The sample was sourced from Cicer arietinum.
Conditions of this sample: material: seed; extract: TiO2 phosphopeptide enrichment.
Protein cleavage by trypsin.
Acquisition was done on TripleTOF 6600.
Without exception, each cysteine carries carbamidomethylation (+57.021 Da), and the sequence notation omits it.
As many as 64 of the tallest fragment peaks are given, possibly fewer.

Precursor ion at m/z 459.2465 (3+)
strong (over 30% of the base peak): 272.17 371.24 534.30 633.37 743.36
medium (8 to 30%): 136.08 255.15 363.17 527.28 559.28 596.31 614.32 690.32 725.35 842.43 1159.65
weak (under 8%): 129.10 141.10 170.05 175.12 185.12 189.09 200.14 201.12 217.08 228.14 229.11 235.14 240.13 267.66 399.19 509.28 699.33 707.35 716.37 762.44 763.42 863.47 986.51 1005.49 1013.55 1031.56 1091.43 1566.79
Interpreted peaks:
175.12  y1
272.17  y2
371.24  y3
534.30  y4
267.66  y4(2+)
633.37  y5
863.47  y7
1031.56  y9
1159.65  y10
217.08  b2
614.32  b6
743.36  b7
842.43  b8
1005.49  b9
255.15  y2-NH3
1013.55  y9-H2O
596.31  b6-H2O
725.35  b7-H2O
363.17  b7-H2O(2+)
189.09  a2
399.19  PATE internal
136.08  imm(Y)
Top candidate: SEKPATEVYVPR (very high)
Calculated mass: 1374.7143 Da
Precursor error: +2.4 ppm
Intensity explained: 80%
Bond coverage: 9 of 11
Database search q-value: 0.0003
Taxon: Cicer arietinum
Precursor neutral mass: 1374.718 Da
Order not shown by the fragments: S1-E2, P4-A5